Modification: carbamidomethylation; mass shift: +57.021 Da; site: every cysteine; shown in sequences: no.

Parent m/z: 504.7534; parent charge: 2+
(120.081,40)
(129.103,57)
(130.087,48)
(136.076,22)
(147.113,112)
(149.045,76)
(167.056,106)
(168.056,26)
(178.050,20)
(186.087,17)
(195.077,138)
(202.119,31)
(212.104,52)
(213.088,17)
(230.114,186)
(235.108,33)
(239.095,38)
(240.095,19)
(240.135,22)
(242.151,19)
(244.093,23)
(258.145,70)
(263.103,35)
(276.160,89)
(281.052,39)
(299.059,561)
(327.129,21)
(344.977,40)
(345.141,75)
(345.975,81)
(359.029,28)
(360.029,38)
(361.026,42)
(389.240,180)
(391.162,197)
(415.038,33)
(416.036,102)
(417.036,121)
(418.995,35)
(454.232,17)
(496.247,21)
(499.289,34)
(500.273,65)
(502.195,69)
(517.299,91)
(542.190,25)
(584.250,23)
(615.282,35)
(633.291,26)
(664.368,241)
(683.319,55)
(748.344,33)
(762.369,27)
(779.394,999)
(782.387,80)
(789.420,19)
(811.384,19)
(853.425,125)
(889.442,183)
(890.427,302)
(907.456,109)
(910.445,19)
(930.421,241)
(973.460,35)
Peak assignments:
y1	147.113
y3	389.240
y4	517.299
y5	664.368
y6	779.394
y7	907.456
y7^2	454.232
b2	230.114
b3	345.141
y1-18	129.103
y1-17	130.087
y2-18	258.145
y4-18	499.289
y4-17	500.273
y6-17	762.369
y7-18	889.442
y7-17	890.427
b2-18	212.104
b2-17	213.088
b3-18	327.129
a2	202.119
internal-DF-28	235.108
internal-QL	242.151
internal-QD	244.093
internal-DF	263.103
internal-QDF	391.162
immonium F	120.081
ID: TQDFQLEK
Conf.: 0.99
PTMs: none
Chemical formula: C44H69N11O16
Explained intensity: 56%
Bonds covered: 6 of 7
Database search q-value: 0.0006
Order not shown by the fragments: L6-E7

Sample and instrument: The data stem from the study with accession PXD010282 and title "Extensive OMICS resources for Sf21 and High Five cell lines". Organisms in this study: Spodoptera frugiperda and Trichoplusia ni. Sample details: strain: High Five; material: cells; extract: tryptic peptides, high pH reversed-phase prefractionated; method: MaxQuant Andromeda peak list, HCD FTMS. The peptides result from digestion with trypsin. The software merged each recognised isotope cluster into one peak at charge 1.